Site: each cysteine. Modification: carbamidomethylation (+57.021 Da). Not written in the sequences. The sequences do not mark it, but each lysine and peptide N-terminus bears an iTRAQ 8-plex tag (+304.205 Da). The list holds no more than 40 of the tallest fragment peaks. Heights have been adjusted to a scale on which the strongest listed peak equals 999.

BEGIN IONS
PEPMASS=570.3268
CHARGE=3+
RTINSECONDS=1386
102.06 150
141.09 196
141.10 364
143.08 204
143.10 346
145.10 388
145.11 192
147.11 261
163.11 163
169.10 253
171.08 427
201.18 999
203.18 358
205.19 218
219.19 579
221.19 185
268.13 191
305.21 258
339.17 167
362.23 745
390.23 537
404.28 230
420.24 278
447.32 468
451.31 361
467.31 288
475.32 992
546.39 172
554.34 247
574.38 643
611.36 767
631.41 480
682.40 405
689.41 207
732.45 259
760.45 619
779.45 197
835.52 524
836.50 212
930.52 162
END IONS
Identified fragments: -
Candidate: no confident match
Precursor neutral mass: 1707.959 Da

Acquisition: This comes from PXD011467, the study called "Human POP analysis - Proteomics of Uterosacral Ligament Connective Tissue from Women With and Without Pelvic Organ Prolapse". organism=Homo sapiens. Recorded for this sample: material: uterosacral ligament connective tissue. Cleavage enzyme: trypsin. Instrument for these spectra: Q Exactive.